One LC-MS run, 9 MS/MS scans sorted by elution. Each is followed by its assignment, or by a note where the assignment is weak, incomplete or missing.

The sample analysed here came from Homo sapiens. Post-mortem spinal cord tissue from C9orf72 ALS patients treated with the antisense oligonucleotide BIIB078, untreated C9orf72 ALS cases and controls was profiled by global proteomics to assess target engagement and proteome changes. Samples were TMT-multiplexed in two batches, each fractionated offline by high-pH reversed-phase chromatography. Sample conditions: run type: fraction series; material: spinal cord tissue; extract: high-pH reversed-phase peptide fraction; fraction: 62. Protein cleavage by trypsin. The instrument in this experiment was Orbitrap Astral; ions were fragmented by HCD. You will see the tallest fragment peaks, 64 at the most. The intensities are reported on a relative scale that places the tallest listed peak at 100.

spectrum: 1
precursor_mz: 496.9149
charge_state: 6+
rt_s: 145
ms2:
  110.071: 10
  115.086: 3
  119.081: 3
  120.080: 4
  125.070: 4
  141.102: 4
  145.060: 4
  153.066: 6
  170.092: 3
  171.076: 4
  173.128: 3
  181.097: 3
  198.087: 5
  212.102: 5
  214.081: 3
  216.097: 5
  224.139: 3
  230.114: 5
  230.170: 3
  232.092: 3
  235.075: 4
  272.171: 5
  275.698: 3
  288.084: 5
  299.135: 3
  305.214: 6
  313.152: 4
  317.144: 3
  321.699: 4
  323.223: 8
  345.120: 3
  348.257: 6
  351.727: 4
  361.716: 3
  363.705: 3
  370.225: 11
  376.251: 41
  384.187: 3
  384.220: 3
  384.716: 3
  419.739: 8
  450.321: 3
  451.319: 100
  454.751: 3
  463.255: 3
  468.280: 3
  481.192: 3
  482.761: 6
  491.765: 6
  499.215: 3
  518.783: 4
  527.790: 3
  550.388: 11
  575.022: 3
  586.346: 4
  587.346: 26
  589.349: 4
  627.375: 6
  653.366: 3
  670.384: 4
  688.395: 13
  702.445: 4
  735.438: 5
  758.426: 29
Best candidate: [+304.2071]-APNTPASGAN[+0.9840]GDGSM[+15.9949]SQTQSGSTVK[+304.2071] selected as M+1 (low)
Assigned peaks: y1 451.319, y2 550.388, y2^2 275.698, b1 376.251, b3 587.346, b4 688.395, b4-H2O 670.384, a1 348.257, int. SG 145.060, int. NT-H2O 198.087, int. PN 212.102, int. SGS-H2O 214.081, int. NT 216.097, int. QT 230.114, int. SGS 232.092, int. SM[+15.9949] 235.075, int. N[+0.9840]GD 288.084, int. SQT-H2O 299.135, int. PNT 313.152, int. SQT 317.144, int. NTPA 384.187, int. PASGAN[+0.9840] 499.215, whole tag 305.214

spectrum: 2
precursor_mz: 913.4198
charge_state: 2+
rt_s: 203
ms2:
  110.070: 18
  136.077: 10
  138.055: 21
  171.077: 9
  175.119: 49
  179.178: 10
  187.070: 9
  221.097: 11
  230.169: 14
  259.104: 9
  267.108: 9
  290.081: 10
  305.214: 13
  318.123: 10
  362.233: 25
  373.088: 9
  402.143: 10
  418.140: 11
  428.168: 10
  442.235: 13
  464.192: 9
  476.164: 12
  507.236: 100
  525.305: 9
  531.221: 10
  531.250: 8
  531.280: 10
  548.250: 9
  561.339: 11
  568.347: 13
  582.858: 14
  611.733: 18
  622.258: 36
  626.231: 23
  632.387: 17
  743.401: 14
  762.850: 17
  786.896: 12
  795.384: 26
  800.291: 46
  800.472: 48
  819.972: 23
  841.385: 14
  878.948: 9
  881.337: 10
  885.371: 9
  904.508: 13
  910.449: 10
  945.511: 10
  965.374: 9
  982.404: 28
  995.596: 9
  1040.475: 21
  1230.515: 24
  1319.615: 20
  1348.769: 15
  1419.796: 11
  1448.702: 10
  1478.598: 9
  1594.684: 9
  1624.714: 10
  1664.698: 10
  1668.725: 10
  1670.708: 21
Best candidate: [+304.2071]-GYAFTTGSDDATC[+57.0215]R (very high)
Modifications: a TMTpro tag on the N-terminus and carbamidomethylation on C13
Residues the ladder does not order: G7-D9, A11-C13
Assigned peaks: y1 175.119, y4 507.236, y5 622.258, y8 881.337, y9 982.404, y11 1230.515, b1 362.233, b2 525.305, b4 743.401, b6 945.511, b10 1319.615, y2-NH3 318.123, y9-NH3 965.374, a3 568.347, imm. Y 136.077, whole tag 305.214

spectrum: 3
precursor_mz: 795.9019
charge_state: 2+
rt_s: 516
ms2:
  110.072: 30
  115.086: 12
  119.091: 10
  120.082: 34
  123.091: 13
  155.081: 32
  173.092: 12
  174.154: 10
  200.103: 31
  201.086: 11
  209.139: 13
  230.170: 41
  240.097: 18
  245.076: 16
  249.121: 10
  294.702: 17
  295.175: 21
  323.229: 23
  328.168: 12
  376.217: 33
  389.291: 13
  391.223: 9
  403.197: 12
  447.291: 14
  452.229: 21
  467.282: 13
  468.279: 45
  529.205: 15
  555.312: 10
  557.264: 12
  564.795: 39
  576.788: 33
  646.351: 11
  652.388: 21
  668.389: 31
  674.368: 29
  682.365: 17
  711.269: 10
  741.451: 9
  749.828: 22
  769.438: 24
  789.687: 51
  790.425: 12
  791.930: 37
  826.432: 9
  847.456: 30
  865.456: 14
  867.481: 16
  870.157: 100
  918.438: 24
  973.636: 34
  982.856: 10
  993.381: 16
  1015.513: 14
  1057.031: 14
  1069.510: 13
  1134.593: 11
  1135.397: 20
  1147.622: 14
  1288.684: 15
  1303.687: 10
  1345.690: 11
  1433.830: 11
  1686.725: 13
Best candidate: [+304.2071]-YSLTFEEAQQA (very low)
Assigned peaks: b1 468.279, b2 555.312, b3 668.389, b4 769.438, y2-H2O 200.103, y2-NH3 201.086, a4 741.451, imm. F 120.082

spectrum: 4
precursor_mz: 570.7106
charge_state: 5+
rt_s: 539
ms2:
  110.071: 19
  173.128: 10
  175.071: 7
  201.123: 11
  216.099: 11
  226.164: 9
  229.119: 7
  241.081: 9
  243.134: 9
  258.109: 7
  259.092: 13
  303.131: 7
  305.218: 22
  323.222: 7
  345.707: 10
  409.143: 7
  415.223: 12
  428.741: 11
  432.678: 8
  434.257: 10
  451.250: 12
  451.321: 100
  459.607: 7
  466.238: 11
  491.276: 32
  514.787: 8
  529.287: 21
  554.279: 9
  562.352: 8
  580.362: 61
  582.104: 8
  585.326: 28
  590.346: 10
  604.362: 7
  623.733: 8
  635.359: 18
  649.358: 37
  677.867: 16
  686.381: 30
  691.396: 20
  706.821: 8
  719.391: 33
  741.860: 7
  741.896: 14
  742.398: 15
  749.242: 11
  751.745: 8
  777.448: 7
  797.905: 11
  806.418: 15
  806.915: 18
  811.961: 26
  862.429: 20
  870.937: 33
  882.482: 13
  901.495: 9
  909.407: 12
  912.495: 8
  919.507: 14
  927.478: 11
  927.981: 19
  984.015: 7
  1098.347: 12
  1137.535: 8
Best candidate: [+304.2071]-EGLDISHLQGQEELLSSQEK[+304.2071] selected as M+1 (very high)
Modifications: a TMTpro tag on the N-terminus and a TMTpro tag on K20
Residues the ladder does not order: I5-S6, H7-L8, S16-Q18
Assigned peaks: y1 451.321, y1^2 226.164, y2 580.362, y5 882.482, b1 434.257, b2 491.276, b3 604.362, b4 719.391, b6 919.507, b8^2 585.326, b9^2 649.358, b10^2 677.867, b11^2 741.896, b12^2 806.418, b13^2 870.937, b14^2 927.478, b15^2 984.015, y2-H2O 562.352, y3-NH3 691.396, y3-H2O^2 345.707, y4-H2O 777.448, b6-H2O 901.495, b12-NH3^2 797.905, b13-NH3^2 862.429, int. IS-CO 173.128, int. SS 175.071, int. IS 201.123, int. SQ 216.099, int. LD 229.119, int. EE-H2O 241.081, int. EL 243.134, int. QE 258.109, int. EE 259.092, int. SSQ 303.131, int. SHLQ 466.238, imm. H 110.071, b11^2 13C 742.398, b12^2 13C 806.915, b14^2 13C 927.981

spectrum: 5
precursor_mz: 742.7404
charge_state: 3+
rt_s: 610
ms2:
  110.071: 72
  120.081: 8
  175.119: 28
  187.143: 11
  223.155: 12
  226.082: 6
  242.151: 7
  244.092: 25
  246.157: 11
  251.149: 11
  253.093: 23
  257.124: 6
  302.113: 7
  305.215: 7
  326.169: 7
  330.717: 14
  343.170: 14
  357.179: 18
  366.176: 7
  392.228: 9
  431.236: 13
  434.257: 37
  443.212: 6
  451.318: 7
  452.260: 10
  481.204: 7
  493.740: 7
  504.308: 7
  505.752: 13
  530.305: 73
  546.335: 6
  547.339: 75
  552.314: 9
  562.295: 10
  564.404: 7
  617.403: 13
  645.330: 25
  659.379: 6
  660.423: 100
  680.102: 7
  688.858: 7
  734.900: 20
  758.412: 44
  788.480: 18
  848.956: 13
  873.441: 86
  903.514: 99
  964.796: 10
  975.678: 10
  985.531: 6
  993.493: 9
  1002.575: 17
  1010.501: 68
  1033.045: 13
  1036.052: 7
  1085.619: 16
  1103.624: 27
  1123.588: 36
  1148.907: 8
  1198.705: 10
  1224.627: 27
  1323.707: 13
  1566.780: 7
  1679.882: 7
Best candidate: [+304.2071]-EIIQDVTLHDLDVANAR (very high)
Modifications: a TMTpro tag on the N-terminus
Residues the ladder does not order: A14-N15
Assigned peaks: y1 175.119, y2 246.157, y4 431.236, y5 530.305, y6 645.330, y7 758.412, y8 873.441, y9 1010.501, y9^2 505.752, y10 1123.588, y10^2 562.295, y11 1224.627, y12 1323.707, y14 1566.780, y15 1679.882, b1 434.257, b2 547.339, b3 660.423, b4 788.480, b5 903.514, b6 1002.575, b7 1103.624, b10^2 734.900, b12^2 848.956, y3-NH3 343.170, b7-H2O 1085.619, b8-H2O 1198.705, int. LH-CO 223.155, int. IQ 242.151, int. QD 244.092, int. LH 251.149, int. HD 253.093, int. ANA 257.124, int. IQD 357.179, int. LHD 366.176, int. DLDV 443.212, int. HDLD 481.204, imm. H 110.071, whole tag 305.215

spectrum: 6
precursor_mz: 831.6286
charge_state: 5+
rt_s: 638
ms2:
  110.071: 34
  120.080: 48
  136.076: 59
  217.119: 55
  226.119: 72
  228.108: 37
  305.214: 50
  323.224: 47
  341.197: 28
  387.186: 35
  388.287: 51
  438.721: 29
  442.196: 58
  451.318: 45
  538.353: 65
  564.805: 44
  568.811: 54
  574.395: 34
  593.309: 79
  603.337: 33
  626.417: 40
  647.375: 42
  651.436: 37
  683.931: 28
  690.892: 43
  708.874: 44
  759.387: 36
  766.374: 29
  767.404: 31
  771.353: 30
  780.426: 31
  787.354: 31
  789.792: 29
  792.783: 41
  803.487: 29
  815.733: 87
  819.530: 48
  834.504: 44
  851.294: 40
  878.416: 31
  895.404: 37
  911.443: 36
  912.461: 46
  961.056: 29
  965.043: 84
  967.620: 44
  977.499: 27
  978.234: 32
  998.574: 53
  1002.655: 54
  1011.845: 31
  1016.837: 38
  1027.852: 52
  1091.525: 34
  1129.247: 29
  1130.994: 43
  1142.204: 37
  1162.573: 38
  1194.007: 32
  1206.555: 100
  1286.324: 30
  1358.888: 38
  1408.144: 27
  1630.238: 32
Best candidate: [+304.2071]-QDNESNVDPRDDVFGYPQQFEDK[+304.2071]PALSK[+304.2071] selected as M+3 (high)
Modifications: a TMTpro tag on the N-terminus, a TMTpro tag on K23 and a TMTpro tag on K28
Residues the ladder does not order: Q1-S5, N6-V7, P9-Y16, P17-E21, P24-A25
Assigned peaks: y1 451.318, y2 538.353, y3 651.436, y5 819.530, y6^2 626.417, y7^2 683.931, y12^2 998.574, b5 878.416, b7 1091.525, b8 1206.555, imm. F 120.080, imm. Y 136.076, whole tag 305.214

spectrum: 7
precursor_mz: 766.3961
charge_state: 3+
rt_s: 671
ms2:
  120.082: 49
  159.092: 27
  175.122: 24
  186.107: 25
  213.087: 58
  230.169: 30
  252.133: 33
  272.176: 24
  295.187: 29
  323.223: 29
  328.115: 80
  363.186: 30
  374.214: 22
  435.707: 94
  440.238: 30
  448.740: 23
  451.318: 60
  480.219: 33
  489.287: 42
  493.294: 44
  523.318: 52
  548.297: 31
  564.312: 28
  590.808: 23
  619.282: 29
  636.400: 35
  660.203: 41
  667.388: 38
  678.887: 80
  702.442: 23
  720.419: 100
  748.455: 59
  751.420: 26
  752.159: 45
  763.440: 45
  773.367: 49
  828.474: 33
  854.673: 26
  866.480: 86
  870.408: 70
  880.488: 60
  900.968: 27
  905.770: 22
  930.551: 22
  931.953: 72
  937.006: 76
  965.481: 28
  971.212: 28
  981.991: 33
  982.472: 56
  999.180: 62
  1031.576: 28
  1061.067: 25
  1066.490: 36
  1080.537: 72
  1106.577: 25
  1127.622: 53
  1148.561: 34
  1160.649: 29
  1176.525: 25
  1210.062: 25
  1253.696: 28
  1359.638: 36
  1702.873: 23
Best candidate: [+304.2071]-TSLNPN[+0.9840]DLGPLPPGWEER (moderate)
Assigned peaks: y4 619.282, y7 870.408, y7^2 435.707, y9 1080.537, b2 493.294, b4 720.419, y8-H2O 965.481, int. PPG 252.133, int. PN[+0.9840]D 328.115, imm. W 159.092

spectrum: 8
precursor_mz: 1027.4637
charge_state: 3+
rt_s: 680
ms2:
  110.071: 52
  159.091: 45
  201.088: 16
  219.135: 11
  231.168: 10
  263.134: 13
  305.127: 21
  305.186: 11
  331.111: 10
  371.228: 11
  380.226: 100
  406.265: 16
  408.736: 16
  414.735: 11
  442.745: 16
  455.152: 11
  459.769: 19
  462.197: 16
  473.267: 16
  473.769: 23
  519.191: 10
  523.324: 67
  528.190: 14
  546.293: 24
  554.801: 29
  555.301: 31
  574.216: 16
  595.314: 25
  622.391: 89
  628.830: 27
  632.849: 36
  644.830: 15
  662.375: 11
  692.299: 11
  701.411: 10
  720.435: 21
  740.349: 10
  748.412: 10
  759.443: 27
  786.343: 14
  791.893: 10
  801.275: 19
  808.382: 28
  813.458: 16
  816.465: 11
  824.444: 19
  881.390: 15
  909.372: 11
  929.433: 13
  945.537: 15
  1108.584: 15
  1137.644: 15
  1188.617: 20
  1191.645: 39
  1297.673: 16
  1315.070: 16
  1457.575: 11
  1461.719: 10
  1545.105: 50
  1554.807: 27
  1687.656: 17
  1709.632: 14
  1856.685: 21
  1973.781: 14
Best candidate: [+304.2071]-AFVHWYVGEGMEEGEFSEAREDMA (high)
Modifications: a TMTpro tag on the N-terminus
Residues the ladder does not order: A1-F2, V7-G8, G10-E18, A19-A24
Assigned peaks: y6 692.299, y15 1687.656, b2 523.324, b3 622.391, b4 759.443, b4^2 380.226, b5 945.537, b5^2 473.267, b6 1108.584, b6^2 554.801, b8^2 632.849, y17-NH3 1856.685, b4-H2O^2 371.228, imm. H 110.071, imm. W 159.091, b6^2 13C 555.301

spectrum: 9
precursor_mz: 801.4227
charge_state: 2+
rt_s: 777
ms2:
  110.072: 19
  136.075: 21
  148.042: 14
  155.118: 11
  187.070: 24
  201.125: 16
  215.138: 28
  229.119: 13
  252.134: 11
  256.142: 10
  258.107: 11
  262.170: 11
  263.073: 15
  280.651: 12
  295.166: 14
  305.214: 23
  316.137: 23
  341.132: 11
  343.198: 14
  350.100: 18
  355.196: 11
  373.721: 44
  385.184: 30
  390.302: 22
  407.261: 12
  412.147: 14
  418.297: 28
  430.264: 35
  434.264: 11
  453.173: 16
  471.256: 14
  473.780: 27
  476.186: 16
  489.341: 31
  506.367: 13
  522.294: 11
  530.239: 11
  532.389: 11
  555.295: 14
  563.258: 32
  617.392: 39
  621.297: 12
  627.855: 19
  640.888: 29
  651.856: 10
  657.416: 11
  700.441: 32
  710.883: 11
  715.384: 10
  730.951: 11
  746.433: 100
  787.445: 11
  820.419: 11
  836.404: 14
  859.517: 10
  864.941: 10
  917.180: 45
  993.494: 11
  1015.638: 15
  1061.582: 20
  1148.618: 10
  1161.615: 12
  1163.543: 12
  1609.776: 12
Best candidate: [+304.2071]-LAQELSDM[+15.9949]VIY (very high)
Modifications: a TMTpro tag on the N-terminus and oxidation on M8
Residues the ladder does not order: S6-D7, M8-V9, I10-Y11
Assigned peaks: y2 295.166, b1 418.297, b2 489.341, b3 617.392, b4 746.433, b5 859.517, b7 1061.582, a1 390.302, int. SDM[+15.9949] 350.100, imm. Y 136.075, whole tag 305.214